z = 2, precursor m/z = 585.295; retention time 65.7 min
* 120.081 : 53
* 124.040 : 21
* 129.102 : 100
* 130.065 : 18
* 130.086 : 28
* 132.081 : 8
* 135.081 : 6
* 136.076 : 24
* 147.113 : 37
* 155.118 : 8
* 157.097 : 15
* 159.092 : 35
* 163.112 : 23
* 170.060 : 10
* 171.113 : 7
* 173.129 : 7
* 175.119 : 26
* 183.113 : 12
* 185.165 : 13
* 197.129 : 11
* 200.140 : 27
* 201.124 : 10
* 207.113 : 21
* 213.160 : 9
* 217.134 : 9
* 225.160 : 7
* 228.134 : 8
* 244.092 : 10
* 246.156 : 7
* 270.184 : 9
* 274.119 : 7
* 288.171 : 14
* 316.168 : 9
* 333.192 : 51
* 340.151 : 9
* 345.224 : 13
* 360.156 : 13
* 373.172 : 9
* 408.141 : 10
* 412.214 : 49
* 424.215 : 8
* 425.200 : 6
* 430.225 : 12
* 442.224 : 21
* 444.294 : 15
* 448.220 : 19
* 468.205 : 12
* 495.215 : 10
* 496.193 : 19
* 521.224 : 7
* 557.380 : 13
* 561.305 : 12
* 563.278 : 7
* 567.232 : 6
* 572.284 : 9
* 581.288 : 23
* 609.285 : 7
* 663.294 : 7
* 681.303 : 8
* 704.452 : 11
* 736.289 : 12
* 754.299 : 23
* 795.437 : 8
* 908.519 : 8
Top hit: GVISDILDWK and an aluminium ion in place of three protons (+23.958 Da), position not fixed by the fragments
Match confidence: probable, 90%
Protein: Acetyl-CoA carboxylase 1 (ACACA, Q13085); Position in protein: 2200-2209; Taxon: Homo sapiens
Marked peaks: a2 (129.102) | y2 (333.192) | y1 (147.113) | imm W (159.092) | y1-NH3 (130.086) | a6 (581.288) | b5 (496.193) | y3 (448.220) | b2 (157.097) | a5 (468.205) | y4 (561.305) | y2-NH3 (316.168) | b3 (270.184) | b6 (609.285)

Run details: The origin of the sample is Homo sapiens. Sample conditions: strain: HEK293T; material: cells; genotype: overexpression of SFB-tagged ASF1A; treatment: bait: SFB-ASF1A; extract: tandem affinity purification. Proteolytic enzyme: trypsin. MS/MS on Q Exactive HF, fragmentation by HCD.